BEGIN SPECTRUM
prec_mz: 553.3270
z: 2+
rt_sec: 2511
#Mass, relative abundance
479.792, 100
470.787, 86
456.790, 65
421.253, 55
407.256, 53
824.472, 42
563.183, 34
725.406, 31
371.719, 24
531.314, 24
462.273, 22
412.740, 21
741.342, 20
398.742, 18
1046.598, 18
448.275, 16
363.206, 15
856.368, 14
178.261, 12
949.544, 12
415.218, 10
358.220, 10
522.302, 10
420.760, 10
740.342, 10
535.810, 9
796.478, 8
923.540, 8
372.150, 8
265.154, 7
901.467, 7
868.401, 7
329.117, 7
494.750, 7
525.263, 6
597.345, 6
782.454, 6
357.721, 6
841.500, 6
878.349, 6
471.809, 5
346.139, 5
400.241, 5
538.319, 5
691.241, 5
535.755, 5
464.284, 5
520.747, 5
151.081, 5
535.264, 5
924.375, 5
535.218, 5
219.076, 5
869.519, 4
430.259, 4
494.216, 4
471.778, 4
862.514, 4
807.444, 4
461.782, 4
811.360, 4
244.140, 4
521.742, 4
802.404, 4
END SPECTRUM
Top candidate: RSRTLQVVF
How sure: secure, 99%
Chemical formula: C49H84N16O13
Monoisotopic mass: 1104.6404 Da
Error: -0.8 ppm
Share of listed intensity explained: 37%
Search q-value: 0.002
Fragment ions:
470.787	b8^2+
421.253	b7^2+
824.472	b7-17
725.406	b6-17
371.719	b6^2+
462.273	b8-17^2+
412.740	b7-17^2+
363.206	b6-17^2+
949.544	y8
923.540	b8-17
265.154	y2
597.345	b5-17
841.500	b7
400.241	b3
862.514	y7
461.782	b8-18^2+
244.140	b2

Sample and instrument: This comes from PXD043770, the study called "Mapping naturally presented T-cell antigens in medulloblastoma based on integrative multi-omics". In terms of species, the sample is from Homo sapiens. Sample details: material: brain tumor tissue; clinical group: medulloblastoma; extract: HLA class I immunoprecipitation (W6/32). The spectra come from peptides that were not subjected to protease digestion. MS2 spectra: CID, acquired on Orbitrap Fusion Lumos.